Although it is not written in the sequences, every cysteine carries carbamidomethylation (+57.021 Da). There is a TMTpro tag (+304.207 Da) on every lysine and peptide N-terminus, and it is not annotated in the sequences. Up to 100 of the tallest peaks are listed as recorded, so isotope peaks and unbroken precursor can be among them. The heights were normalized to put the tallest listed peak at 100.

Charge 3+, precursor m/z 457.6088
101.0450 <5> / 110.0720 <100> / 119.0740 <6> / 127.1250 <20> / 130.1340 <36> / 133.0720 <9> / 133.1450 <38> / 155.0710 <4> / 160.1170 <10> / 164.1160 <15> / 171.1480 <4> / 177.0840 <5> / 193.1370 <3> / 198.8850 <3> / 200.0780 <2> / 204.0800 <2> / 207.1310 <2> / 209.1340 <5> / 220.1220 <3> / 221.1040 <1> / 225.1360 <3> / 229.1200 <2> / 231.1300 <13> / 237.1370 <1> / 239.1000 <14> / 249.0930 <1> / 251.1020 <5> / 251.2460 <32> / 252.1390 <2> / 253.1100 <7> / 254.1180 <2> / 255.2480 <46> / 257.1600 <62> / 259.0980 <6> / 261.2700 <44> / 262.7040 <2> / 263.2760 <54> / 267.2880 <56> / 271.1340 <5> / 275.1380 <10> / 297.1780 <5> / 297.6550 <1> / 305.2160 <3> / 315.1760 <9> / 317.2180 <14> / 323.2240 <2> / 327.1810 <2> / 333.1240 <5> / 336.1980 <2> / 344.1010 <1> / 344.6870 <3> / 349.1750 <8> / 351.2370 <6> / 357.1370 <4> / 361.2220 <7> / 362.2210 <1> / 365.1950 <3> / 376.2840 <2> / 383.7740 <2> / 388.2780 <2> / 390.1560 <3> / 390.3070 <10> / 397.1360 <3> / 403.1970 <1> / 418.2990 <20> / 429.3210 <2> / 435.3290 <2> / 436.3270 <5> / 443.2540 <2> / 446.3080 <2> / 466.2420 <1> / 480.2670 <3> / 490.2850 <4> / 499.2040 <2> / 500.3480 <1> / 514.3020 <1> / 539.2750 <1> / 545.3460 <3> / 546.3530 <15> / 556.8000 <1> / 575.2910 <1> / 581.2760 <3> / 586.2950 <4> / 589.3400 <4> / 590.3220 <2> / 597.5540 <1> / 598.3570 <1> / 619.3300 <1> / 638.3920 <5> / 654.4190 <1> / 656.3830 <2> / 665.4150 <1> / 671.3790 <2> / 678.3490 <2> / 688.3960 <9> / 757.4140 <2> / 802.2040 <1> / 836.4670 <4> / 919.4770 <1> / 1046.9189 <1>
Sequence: IQHVVESVR
ID confidence: probable
PTMs: only the fixed ones
Formula: C54[13C]7H104N16[15N]2O17
Precursor error: +3.2 ppm
Cleavages seen: 5 of 8
Explained peaks: 110.07 imm. H; 127.13 tag reporter; 130.13 tag reporter; 133.15 tag reporter; 257.16 y2-NH3; 305.22 cleaved tag; 361.22 y3; 365.20 int. QHV; 390.31 a1; 418.30 b1; 546.35 b2; 589.34 y5; 665.42 b3-H2O; 671.38 y6-NH3; 688.40 y6

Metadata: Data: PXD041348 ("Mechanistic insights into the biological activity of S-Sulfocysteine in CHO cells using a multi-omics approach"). The analysed material came from Cricetulus griseus. Experimental condition: run type: fraction series; strain: CHO-K1 GS; material: cells; extract: tryptic peptides, high pH reversed-phase fraction; fraction: fraction 3. Digestion protease: trypsin. MS used: timsTOF Pro.